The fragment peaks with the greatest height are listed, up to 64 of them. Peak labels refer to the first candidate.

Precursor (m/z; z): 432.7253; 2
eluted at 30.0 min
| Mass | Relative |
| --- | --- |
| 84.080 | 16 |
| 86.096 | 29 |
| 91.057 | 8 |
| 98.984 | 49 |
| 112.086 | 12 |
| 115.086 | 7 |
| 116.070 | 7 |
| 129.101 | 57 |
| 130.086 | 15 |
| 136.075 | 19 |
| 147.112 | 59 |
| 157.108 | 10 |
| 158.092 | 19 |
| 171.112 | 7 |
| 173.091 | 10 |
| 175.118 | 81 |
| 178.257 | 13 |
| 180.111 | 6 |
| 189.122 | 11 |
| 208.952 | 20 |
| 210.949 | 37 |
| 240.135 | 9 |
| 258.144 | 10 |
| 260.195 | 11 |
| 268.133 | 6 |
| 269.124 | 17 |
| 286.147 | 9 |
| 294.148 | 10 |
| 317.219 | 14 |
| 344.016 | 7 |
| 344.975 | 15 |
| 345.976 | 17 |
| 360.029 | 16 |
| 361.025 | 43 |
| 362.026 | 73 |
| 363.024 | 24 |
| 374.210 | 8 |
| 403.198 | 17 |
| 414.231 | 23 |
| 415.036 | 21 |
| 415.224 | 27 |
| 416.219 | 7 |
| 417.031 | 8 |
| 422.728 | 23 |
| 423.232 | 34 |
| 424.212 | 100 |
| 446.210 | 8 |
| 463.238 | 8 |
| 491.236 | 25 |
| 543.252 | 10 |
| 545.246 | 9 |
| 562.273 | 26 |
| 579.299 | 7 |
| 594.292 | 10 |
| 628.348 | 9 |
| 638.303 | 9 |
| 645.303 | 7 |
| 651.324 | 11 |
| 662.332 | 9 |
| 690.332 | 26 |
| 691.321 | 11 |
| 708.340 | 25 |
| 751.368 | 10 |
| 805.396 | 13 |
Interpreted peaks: y1 +R at 175.12, y3 +AQ at 374.21, y5 +NY at 651.32, y6 +G at 708.34, b4 at 491.24, b5 +A at 562.27, b6 +Q at 690.33, y1-H2O at 157.11, y1-NH3 at 158.09, y2-NH3 at 286.15, y6-NH3 at 691.32, b5-NH3 at 545.25, a4 at 463.24, a6 at 662.33, p-NH3 2+ at 424.21, imm. R-NH3 at 112.09, imm. Y at 136.08
Rank 1: RGNYAQR
Conf.: 98%
Modified residues: none | Formula: C35H57N15O11 | Theoretical neutral mass: 863.4362 Da | Precursor error: -0.2 ppm | Share of listed intensity explained: 32% | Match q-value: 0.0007 | Observed mass: 863.436 Da

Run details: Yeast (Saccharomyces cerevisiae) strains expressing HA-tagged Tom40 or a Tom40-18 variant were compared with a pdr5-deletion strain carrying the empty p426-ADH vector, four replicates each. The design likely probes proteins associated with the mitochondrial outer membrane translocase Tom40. Sample details: organism: Saccharomyces cerevisiae. The proteins underwent trypsin digestion. Fragmentation was carried out by HCD.